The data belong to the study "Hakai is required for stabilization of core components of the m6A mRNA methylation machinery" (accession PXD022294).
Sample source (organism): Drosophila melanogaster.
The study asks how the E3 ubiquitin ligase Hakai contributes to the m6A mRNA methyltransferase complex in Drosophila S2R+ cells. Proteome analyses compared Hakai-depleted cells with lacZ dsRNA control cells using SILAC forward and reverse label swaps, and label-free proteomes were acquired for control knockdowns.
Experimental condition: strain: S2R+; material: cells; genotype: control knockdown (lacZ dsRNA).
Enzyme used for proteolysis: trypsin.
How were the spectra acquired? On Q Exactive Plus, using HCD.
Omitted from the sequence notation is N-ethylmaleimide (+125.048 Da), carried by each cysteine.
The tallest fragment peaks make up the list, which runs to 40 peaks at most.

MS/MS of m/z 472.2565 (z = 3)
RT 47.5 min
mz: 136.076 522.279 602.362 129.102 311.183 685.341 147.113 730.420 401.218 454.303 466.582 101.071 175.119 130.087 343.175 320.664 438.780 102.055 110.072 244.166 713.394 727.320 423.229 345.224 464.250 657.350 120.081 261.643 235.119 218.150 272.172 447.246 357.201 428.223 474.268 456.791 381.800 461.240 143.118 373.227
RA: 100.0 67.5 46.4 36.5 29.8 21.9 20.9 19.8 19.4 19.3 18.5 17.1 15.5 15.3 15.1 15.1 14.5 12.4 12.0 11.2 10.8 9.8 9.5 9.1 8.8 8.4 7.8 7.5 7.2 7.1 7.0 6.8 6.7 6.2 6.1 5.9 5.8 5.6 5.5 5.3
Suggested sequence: [+26.0157]-RAGPNYQEGLRK [speculative, 35%]
Precursor neutral mass: 1413.748 Da
Fragment annotation:
147.113	y1
602.362	y5
730.420	y6
447.246	y7++
311.183	b3
522.279	b5
261.643	b5++
685.341	b6
343.175	b6++
129.102	y1-H2O
130.087	y1-NH3
713.394	y6-NH3
357.201	y6-NH3++
657.350	a6
466.582	prec-NH3+++
101.071	Q immonium
102.055	E immonium
136.076	Y immonium